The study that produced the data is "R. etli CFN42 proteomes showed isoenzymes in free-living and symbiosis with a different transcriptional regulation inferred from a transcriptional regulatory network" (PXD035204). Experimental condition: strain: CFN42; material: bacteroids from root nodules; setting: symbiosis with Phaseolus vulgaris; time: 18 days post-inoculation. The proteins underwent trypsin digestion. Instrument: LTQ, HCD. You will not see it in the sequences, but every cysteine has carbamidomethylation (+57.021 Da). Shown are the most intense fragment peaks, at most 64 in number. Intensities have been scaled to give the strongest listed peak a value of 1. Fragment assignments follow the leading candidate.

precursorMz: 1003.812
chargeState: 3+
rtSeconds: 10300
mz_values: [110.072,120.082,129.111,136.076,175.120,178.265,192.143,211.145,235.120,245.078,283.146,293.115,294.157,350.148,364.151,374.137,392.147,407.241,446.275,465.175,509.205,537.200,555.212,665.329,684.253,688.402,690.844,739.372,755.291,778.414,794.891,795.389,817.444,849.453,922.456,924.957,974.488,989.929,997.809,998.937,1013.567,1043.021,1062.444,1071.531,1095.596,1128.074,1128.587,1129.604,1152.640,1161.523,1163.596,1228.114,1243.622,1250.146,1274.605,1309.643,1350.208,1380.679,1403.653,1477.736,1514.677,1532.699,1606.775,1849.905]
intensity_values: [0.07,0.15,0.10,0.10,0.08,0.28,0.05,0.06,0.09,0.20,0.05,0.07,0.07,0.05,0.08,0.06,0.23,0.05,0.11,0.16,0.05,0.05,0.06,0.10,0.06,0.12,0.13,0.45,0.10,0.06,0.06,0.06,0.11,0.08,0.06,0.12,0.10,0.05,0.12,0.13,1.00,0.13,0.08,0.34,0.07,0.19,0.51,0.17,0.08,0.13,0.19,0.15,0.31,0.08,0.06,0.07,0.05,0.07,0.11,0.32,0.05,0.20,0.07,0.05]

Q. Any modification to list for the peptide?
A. None.

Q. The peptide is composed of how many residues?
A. 26 residues in total.

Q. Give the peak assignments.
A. 110.072 Imm-H, 120.082 Imm-F, 136.076 Imm-Y, 175.120 y1, 235.120 PH internal, 245.078 b2, 293.115 YE internal, 294.157 GHV internal, 350.148 PHD internal, 364.151 a3, 374.137 b3-18, 392.147 b3, 407.241 LGHV internal, 446.275 y4, 465.175 PHDD internal, 537.200 b4-18, 555.212 b4, 684.253 b5, 688.402 y6, 690.844 y12(2+), 739.372 y13(2+), 755.291 b6, 794.891 y14-18(2+), 795.389 y14-18(2+) iso1, 817.444 y7, 922.456 y24(3+), 924.957 y16(2+), 974.488 y17(2+), 989.929 b17-18(2+), 997.809 precursor-18(3+), 998.937 b17(2+), 1013.567 y9, 1043.021 y18(2+), 1071.531 y19(2+), 1128.074 y20(2+), 1128.587 y10, 1161.523 b10, 1163.596 y21(2+), 1228.114 y22(2+), 1243.622 y11, 1274.605 b11, 1309.643 y23(2+), 1380.679 y12, 1403.653 b12, 1477.736 y13, 1514.677 b13-18, 1532.699 b13, 1606.775 y14

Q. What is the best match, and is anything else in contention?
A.
#1 EDFYEALGHVLEEPHDDPVELEALSR [0.99]